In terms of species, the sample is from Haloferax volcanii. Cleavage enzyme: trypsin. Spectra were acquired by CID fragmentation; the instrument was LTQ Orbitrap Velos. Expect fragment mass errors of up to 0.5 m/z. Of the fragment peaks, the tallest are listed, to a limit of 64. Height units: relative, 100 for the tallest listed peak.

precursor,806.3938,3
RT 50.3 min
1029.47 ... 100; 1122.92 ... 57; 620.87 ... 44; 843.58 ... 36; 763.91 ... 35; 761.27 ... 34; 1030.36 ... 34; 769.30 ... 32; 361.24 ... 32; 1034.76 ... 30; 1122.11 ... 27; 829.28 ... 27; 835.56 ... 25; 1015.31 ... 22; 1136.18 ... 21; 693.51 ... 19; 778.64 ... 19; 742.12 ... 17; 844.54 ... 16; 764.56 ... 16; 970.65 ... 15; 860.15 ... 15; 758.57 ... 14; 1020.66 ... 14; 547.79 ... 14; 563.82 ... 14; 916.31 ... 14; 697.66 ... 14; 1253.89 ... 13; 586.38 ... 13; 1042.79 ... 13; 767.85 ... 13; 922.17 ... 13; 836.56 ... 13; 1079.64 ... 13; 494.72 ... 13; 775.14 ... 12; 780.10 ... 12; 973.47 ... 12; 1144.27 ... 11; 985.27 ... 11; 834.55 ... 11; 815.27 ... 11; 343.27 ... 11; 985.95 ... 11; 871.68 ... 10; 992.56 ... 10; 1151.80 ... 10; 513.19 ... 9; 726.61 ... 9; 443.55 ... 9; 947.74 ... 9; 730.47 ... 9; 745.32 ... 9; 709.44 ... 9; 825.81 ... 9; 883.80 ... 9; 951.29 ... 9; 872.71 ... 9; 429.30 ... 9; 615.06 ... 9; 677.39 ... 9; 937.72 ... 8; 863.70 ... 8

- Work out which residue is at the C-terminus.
  R, that is, arginine.

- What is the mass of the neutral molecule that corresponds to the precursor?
  2416.160 Da; that is (m/z − 1.00728) times 3.

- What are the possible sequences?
  * VGSAQDGDRREVLSGETLADADR | 0.99

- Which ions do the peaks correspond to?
  y3-H2O = 343.27, y3 = 361.24, b11++ = 586.38, y17+++ = 620.87, b8 = 730.47, y7 = 761.27, b15++ = 764.56, b16++ = 829.28, b20++ = 1029.47, b22++ or y21-H2O++ = 1122.11

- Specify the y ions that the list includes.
  y3, y7 and y17.

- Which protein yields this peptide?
  GTP cyclohydrolase III (gch3, A0A384KUS3), residues 110 to 132.

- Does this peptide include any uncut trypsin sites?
  2, namely after R9 and R10.

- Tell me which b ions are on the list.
  b8, b11, b15, b16 and b20.